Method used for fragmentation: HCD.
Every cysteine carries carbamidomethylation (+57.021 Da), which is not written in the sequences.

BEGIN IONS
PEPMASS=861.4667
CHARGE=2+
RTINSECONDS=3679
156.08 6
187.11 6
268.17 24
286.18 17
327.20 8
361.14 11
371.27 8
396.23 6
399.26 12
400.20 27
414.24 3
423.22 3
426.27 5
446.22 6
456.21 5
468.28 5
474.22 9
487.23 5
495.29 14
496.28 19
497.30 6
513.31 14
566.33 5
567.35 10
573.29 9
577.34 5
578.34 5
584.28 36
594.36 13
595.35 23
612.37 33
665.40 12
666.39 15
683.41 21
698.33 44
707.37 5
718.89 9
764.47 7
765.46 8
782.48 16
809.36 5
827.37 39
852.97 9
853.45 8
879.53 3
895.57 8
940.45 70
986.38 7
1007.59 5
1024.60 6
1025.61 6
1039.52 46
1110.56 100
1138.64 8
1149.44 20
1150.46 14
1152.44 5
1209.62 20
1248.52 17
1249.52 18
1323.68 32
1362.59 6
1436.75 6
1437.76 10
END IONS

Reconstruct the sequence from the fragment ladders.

Precursor (2+) at m/z 861.4667: neutral mass 1720.919 Da.

Reading from the C-terminal end, the y series starts at water plus a proton (19.018):
y1 156.08: +137.06 = H
y3 400.20: +244.12 = a gap (could be F + P, or L/I + M, in either order)
y4 487.23: +87.03 = S
y5 584.28: +97.05 = P
y6 698.33: +114.05 = N
y7 827.37: +129.04 = E
y8 940.45: +113.08 = L/I
y9 1039.52: +99.07 = V
y10 1110.56: +71.04 = A
y11 1209.62: +99.06 = V
y12 1323.68: +114.06 = N
y13 1436.75: +113.07 = L/I
From the final y ion to the whole peptide (MH+): 285.18 = residues left unassigned

b series from the N-terminal end, starting value H+ (1.007):
b2 187.11: +186.10 = a gap (could be S + V, in either order)
b3 286.18: +99.07 = V
b4 399.26: +113.08 = L/I
b5 513.31: +114.05 = N
b6 612.37: +99.06 = V
b7 683.41: +71.04 = A
b8 782.48: +99.07 = V
b9 895.57: +113.09 = L/I
b10 1024.60: +129.03 = E
b11 1138.64: +114.04 = N

Result: {186.10}VLNVAVLENPS{244.12}H, incomplete where a mass is shown. Any L could be I.

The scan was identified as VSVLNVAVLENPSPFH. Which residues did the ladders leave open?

Gap 186.10 -> VS (186.100)
Gap 244.12 -> PF (244.121)
Total: 1720.915 Da calculated, 1720.919 Da from the precursor.

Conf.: almost certain
Fragment matches: 156.08: y1; 187.11: b2; 268.17: b3-H2O; 286.18: b3; 327.20: int VLN; 371.27: a4; 399.26: b4; 400.20: y3; 414.24: int SVLN; 426.27: int VLNV; 487.23: y4; 495.29: b5-H2O; 496.28: b5-NH3; 513.31: b5; 584.28: y5; 594.36: b6-H2O; 595.35: b6-NH3; 612.37: b6; 665.40: b7-H2O; 666.39: b7-NH3; 683.41: b7; 698.33: y6; 718.89: y13²⁺; 764.47: b8-H2O; 765.46: b8-NH3; 782.48: b8; 809.36: y7-H2O; 827.37: y7; 895.57: b9; 940.45: y8; 1007.59: b10-NH3; 1024.60: b10; 1025.61: b10 13C; 1039.52: y9; 1110.56: y10; 1138.64: b11; 1209.62: y11; 1323.68: y12; 1436.75: y13